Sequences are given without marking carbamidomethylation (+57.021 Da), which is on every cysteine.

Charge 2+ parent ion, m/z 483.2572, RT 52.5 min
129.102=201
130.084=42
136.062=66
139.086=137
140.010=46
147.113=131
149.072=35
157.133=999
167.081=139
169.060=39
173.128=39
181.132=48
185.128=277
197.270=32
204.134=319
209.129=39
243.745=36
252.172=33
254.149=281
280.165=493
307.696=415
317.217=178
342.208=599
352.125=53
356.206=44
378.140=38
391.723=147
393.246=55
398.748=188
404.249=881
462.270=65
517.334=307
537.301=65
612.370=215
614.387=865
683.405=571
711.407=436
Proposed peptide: ALS(+79.97)PLSLGK [99%]
Mods: phosphorylation on S3
Molecular formula: C40H73N10O15P
Theoretical neutral mass: 964.4994 Da
Matched intensity: 74%
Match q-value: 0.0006
Protein: Centromere protein F (CENPF, P49454)
Position in protein: 3021-3029
Taxon: Homo sapiens
Precursor neutral mass: 964.500 Da
Peptide ends: one end was not made by the enzyme
Residues the ladder does not order: A1-L2
Peak labels:
129.102=201 <y1-18>
130.084=42 <y1-17>
136.062=66 <?>
139.086=137 <?>
140.010=46 <?>
147.113=131 <y1>
149.072=35 <?>
157.133=999 <a2>
167.081=139 <?>
169.060=39 <?>
173.128=39 <?>
181.132=48 <?>
185.128=277 <b2>
197.270=32 <?>
204.134=319 <y2>
209.129=39 <?>
243.745=36 <?>
252.172=33 <?>
254.149=281 <b3-98>
280.165=493 <?>
307.696=415 <y6^2>
317.217=178 <y3>
342.208=599 <y7-98^2>
352.125=53 <b3>
356.206=44 <?>
378.140=38 <internal LS(+79.97)P>
391.723=147 <?>
393.246=55 <?>
398.748=188 <y8-98^2>
404.249=881 <y4>
462.270=65 <?>
517.334=307 <y5>
537.301=65 <?>
612.370=215 <?>
614.387=865 <y6>
683.405=571 <y7-98>
711.407=436 <?>

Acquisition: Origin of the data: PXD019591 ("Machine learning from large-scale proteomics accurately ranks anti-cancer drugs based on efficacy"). Organism(s): Homo sapiens. Sample conditions: material: cancer cell line. Protease: trypsin. Spectrometer: Q Exactive Plus.